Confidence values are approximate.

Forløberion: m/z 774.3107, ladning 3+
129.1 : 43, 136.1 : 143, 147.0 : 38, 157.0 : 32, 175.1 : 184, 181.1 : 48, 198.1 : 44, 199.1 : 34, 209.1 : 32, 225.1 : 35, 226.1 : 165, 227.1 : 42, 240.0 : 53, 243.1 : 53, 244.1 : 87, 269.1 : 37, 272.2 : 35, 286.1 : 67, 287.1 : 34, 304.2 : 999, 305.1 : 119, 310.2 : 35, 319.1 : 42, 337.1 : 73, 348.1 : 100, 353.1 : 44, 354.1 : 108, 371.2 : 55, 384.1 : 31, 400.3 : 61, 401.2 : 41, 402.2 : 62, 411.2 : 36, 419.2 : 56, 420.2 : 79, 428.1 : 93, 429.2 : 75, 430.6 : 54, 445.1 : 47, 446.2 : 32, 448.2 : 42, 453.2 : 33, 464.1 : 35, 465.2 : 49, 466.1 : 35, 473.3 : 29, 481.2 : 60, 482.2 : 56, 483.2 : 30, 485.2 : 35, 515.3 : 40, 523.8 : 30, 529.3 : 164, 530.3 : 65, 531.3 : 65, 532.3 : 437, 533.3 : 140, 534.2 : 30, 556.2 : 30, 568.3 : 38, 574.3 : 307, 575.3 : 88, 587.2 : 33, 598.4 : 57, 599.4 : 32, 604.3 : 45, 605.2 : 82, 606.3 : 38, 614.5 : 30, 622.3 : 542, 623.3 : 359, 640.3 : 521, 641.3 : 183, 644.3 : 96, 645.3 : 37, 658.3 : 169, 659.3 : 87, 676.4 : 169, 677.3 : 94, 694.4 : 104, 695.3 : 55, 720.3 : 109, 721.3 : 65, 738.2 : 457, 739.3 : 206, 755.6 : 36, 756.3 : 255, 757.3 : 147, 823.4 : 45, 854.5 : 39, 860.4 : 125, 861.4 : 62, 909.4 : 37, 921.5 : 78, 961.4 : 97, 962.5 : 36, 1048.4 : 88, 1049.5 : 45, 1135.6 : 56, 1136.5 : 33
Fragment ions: y1 +K (147.0), y2 +P (244.1), y3 +R (400.3), y4 +E (529.3), y5 +D (644.3), y7 +SE (860.4), y9 +ST (1048.4), y10 +S (1135.6), y12++ +GS (640.3), b2 +QN (243.1), b3 +Q (371.2), y6-NH3 (756.3), b2-H2O (225.1), b3-H2O (353.1), b3-NH3 (354.1), b2-NH3 or y2-H2O (226.1), y8 or b18++ (961.4), y4 isotope (530.3), y5 isotope (645.3), y6-NH3 isotope (757.3), y7 isotope (861.4), y9 isotope (1049.5), y10 isotope (1136.5)
Candidates:
* QNQQS(+79.97)SSDSGSSSTSEDERPK - about even
* QNQQSSS(+79.97)DSGSSSTSEDERPK - less likely
* QNQQSS(+79.97)SDSGSSSTSEDERPK - less likely
From protein: Serine/arginine repetitive matrix protein 1 (Srrm1, Q52KI8)
Protein's organism: Mus musculus
Neutral mass: 2319.910 Da

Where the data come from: This sample is of Mus musculus origin. Run on Orbitrap Fusion Lumos. Fragment tolerance: 0.5 m/z.